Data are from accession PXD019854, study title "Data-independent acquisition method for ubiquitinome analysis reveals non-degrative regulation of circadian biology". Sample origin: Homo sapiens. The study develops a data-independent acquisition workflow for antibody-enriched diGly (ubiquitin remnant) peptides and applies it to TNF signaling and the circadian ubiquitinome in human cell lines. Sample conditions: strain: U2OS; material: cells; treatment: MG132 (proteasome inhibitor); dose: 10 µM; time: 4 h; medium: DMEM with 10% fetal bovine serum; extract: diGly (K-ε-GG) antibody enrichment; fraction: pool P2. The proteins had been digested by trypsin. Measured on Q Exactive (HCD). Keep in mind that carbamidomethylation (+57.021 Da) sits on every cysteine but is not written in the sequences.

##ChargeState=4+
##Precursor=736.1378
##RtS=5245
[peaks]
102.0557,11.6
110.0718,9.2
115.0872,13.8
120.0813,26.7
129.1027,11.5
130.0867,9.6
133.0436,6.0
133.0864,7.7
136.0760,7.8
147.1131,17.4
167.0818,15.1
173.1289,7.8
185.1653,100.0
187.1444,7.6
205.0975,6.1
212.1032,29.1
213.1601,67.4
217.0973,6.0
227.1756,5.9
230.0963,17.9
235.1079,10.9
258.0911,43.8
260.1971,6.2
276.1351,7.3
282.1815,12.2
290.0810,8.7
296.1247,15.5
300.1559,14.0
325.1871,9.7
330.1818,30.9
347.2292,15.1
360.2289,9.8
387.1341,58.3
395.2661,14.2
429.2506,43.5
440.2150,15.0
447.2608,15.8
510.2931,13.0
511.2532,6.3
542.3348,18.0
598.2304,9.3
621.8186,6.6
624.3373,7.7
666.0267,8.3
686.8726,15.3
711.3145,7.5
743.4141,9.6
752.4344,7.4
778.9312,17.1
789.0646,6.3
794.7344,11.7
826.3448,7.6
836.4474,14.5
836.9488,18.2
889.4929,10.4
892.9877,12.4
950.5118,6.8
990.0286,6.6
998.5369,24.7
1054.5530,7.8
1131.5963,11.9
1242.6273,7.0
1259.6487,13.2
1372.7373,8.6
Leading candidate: VIFSIPCEPNLDALIQNQHK(gg)YSIK, 0.99
PTMs: a diglycine remnant of ubiquitin on K20
Molecular formula: C132H209N35O39S
Calculated mass: 2940.5168 Da
Explained intensity: 84%
Cleavages seen: 18 of 23
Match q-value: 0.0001
Source protein: 5'-3' exoribonuclease 1 (XRN1, Q8IZH2)
Location: 887-910
Precursor neutral mass: 2940.522 Da
Order not fixed by the main ion series: V1-I2, P6-E8, P9-N10, N17-Q18
Fragment assignments: 185.1653 is a2 | 213.1601 is b2 | 387.1341 is internal-PCE | 258.0911 is internal-PC | 429.2506 is b4-H2O | 212.1032 is internal-PN | 120.0813 is F immonium | 998.5369 is y16++ | 836.9488 is y13++ iso1 | 542.3348 is b5-H2O | 230.0963 is internal-PC-CO | 147.1131 is y1 | 778.9312 is y12++ | 447.2608 is b4 | 686.8726 is y10++ | 347.2292 is y3 | 440.2150 is internal-PNLD | 836.4474 is y13++ | 300.1559 is internal-LDA | 1259.6487 is y9 | 510.2931 is y4 | 892.9877 is y14++ | 1131.5963 is y8 | 794.7344 is y19+++ | 102.0557 is E immonium | 129.1027 is y1-H2O | 235.1079 is internal-FS | 889.4929 is y6 | 360.2289 is b3 | 325.1871 is internal-PNL | 743.4141 is y11++ | 130.0867 is y1-NH3 | 598.2304 is internal-PCEPN | 110.0718 is H immonium | 290.0810 is internal-CE | 1372.7373 is y10 | 666.0267 is y16+++ | 136.0760 is Y immonium | 1054.5530 is y17-NH3++ | 624.3373 is internal-PNLDAL | 711.3145 is internal-PCEPNL | 752.4344 is y5 | 1242.6273 is y9-NH3 | 990.0286 is y16-NH3++ | 621.8186 is y9-NH3++ | 511.2532 is internal-PNLDA | 260.1971 is y2 | 133.0436 is C(cam) immonium | 217.0973 is internal-FS-H2O | 227.1756 is internal-LI